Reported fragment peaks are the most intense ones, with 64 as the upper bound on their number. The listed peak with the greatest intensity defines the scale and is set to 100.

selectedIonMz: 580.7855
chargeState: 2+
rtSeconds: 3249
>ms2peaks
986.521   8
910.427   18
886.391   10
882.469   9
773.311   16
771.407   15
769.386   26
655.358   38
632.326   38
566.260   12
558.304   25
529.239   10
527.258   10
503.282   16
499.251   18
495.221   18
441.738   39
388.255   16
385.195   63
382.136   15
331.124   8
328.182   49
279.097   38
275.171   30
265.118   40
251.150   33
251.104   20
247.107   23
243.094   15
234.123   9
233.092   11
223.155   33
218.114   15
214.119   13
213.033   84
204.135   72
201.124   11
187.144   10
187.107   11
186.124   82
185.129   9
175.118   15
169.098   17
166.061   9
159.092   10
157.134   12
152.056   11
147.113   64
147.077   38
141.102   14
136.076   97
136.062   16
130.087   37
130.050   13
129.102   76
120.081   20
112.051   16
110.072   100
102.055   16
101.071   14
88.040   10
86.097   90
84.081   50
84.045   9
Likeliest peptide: YDLHEDLAGK
Conf.: 99%
Mods: none; Calculated mass: 1159.5510 Da; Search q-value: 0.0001; Protein: Retinol dehydrogenase 13 (dhs-24, Q9U1Y6); Residues: 40-49; Precursor neutral mass: 1159.556 Da; Stretches of unproven order: none
Annotated peaks:
ion	m/z
imm E-H2O	84.045
imm K-NH3	84.081
imm L/I	86.097
imm D	88.040
imm E	102.055
imm H	110.072
y1-H2O	129.102
y1-NH3	130.087
imm Y	136.076
y1	147.113
internal LA-CO	157.134
internal LA	185.129
y2-H2O	186.124
y2-NH3	187.107
y2	204.135
internal LH-CO	223.155
a2	251.104
internal LH	251.150
y3	275.171
b2	279.097
internal HED	382.136
y7++	385.195
y4	388.255
y8++	441.738
internal DLHE	495.221
y9++	499.251
y5	503.282
b4	529.239
y6	632.326
y7	769.386
b6	773.311
y8	882.469
b7	886.391

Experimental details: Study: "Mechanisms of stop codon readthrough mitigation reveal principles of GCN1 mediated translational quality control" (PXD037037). The study's record names Caenorhabditis elegans and Homo sapiens. Digestion of the proteins employed trypsin. For these measurements the instrument was Q Exactive HF and fragmentation was done by HCD.